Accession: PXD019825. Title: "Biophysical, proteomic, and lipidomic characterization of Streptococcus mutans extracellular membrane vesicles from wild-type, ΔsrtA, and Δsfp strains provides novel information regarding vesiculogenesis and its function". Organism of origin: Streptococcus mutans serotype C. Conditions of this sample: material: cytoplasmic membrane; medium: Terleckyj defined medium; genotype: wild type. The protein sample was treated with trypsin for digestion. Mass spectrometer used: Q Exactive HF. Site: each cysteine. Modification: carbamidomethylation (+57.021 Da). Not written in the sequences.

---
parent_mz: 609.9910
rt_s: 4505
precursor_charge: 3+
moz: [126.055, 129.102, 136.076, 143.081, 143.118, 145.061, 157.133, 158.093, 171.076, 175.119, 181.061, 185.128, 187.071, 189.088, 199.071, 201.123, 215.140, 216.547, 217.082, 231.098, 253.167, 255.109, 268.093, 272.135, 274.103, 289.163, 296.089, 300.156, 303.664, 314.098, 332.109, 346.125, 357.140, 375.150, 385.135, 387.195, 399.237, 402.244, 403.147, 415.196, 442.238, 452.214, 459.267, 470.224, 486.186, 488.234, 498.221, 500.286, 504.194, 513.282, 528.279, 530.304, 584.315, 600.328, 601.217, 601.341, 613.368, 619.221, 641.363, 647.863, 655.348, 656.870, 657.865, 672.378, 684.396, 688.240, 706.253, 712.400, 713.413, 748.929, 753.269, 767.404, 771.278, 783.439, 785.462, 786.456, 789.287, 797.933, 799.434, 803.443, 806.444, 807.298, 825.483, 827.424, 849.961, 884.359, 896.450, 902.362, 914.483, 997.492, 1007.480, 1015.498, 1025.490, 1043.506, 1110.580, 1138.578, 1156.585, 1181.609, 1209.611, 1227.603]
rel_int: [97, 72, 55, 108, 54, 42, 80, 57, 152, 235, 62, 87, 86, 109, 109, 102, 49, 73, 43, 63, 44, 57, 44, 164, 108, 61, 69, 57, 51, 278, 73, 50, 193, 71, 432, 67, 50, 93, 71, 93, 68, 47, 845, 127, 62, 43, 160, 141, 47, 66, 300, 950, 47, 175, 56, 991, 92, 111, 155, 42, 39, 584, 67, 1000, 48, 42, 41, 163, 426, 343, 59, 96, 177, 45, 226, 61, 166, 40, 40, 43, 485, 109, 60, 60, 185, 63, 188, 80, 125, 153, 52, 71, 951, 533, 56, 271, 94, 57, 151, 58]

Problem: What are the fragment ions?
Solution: 175.119 [y1], 289.163 [y2], 402.244 [y3], 459.267 [y4], 530.304 [y5], 601.341 [y6], 672.378 [y7], 785.462 [y8], 600.328 [y11 2+], 656.870 [y12 2+], 713.413 [y13 2+], 748.929 [y14 2+], 806.444 [y15 2+], 849.961 [y16 2+], 217.082 [b2], 332.109 [b3], 403.147 [b4], 1043.506 [b9], 1156.585 [b10], 827.424 [b16 2+], 158.093 [y1-NH3], 272.135 [y2-NH3], 442.238 [y4-NH3], 513.282 [y5-NH3], 584.315 [y6-NH3], 655.348 [y7-NH3], 647.863 [y12-H2O 2+], 797.933 [y15-NH3 2+], 199.071 [b2-H2O], 314.098 [b3-H2O], 385.135 [b4-H2O], 498.221 [b5-H2O], 767.404 [b7-H2O], 896.450 [b8-H2O], 1025.490 [b9-H2O], 1138.578 [b10-H2O], 1209.611 [b11-H2O], 189.088 [a2], 375.150 [a4], 1015.498 [a9], 914.483 [p 2+], 143.081 [internal AA], 157.133 [internal AI-CO], 185.128 [internal AI], 187.071 [internal DA], 274.103 [internal SDA], 300.156 [internal DAI], 399.237 [internal LRE], 415.196 [internal REE], 528.279 [internal LREE]

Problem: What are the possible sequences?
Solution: ESDAILREEIAAAGLNR
Conf.: almost certain
Close rivals: -

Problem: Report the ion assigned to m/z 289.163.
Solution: The signal at m/z 289.163 is annotated y2: the last 2 residues (NR), charge 1+.

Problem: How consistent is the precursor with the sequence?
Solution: We calculate m/z 609.9902, so the error is +1.4 ppm.

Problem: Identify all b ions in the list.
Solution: b2, b3, b4, b9, b10 and b16.